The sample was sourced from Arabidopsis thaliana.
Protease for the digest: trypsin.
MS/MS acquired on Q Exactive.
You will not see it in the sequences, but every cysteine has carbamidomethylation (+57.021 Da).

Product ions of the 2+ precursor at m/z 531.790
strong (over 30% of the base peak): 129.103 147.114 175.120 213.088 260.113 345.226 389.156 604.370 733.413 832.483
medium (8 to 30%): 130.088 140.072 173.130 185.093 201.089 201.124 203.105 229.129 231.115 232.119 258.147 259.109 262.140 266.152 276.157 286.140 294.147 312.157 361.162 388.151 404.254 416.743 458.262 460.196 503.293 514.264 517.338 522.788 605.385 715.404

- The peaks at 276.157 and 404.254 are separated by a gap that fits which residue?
  Difference 128.097, in line with lysine (K) (residue mass 128.095).

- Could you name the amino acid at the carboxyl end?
  It is lysine (K).

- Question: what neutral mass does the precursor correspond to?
  M = (m/z − 1.00728) × 2 = 1061.565 Da.

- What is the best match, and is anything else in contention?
  1) ETVESLKEK | 99%

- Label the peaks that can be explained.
  129.103 y1-H2O, 130.088 y1-NH3, 147.114 y1, 173.130 int TV-CO, 201.124 int TV, 203.105 a2, 213.088 b2-H2O, 258.147 y2-H2O, 276.157 y2, 312.157 b3-H2O, 404.254 y3, 416.743 y7^2, 458.262 y8-H2O^2, 517.338 y4, 522.788 precursor-H2O^2, 604.370 y5, 715.404 y6-H2O, 733.413 y6, 832.483 y7

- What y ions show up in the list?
  y1, y2, y3, y4, y5, y6 and y7.

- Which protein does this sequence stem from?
  At5g19440 (At5g19440, Q29Q34), residues 313 to 321; the same sequence is also encoded elsewhere (other genes: 2).